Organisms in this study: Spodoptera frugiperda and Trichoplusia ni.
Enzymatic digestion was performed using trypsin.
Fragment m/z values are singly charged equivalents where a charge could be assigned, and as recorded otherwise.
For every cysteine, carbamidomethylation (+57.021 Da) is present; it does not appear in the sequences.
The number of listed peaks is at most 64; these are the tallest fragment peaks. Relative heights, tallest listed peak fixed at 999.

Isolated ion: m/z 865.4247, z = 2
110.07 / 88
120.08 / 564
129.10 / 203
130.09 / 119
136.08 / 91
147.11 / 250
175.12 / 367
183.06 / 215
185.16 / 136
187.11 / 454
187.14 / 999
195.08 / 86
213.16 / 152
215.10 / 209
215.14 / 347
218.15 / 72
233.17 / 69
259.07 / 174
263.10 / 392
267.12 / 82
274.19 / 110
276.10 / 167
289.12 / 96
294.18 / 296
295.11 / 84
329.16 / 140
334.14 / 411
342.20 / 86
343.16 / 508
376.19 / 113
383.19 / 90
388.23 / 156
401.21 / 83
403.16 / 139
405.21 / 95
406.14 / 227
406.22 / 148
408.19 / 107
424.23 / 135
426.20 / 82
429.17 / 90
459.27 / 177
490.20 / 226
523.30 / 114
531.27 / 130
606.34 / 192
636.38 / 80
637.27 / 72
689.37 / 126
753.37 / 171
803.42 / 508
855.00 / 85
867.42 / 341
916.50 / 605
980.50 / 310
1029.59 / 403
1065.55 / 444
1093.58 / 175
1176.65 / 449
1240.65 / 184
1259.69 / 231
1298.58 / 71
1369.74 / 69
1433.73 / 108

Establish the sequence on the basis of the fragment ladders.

The neutral mass of the precursor (m/z 865.4247, 2+) is 1728.835 Da.

y ions: C-terminus first, starting mass water plus a proton (19.018):
y1 175.12: +156.10 = R
y2 274.19: +99.07 = V
y3 388.23: +114.04 = N
y4 459.27: +71.04 = A
y5 606.34: +147.07 = F
y6 753.37: +147.03 = M(+15.99)
y7 867.42: +114.05 = N
y8 980.50: +113.08 = L/I
y9 1093.58: +113.08 = L/I
y10 1240.65: +147.07 = F
Going from the last y ion to the whole peptide (MH+): 489.19 = a gap, not read here

b ladder from the N-terminus, baseline proton = 1.007:
b2 215.10: +214.09 = maybe D + V; order not shown
b3 343.16: +128.06 = Q
b4 490.20: +147.04 = M(+15.99)
b5 637.27: +147.07 = F

Together the steps give [gap 214.09]QM(+15.99)FLLNM(+15.99)FANVR, with each open stretch written as its mass. L stands for leucine or isoleucine, which have the same mass.

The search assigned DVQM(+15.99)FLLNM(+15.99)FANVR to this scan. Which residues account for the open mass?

DV weighs 214.095, for the gap of 214.09.
The peptide's calculated mass is 1728.833 Da.

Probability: 99%
What each peak is: imm(F) (120.08), y1 (175.12), a2 (187.11), b2 (215.10), y2 (274.19), b3 (343.16), y3 (388.23), b4-CH4SO (426.20), y4 (459.27), b4 (490.20), y5 (606.34), b5 (637.27), y6-CH4SO (689.37), y6 (753.37), y7-CH4SO (803.42), y7 (867.42), y8-CH4SO (916.50), y8 (980.50), y9-CH4SO (1029.59), y9 (1093.58), y10-CH4SO (1176.65), y10 (1240.65)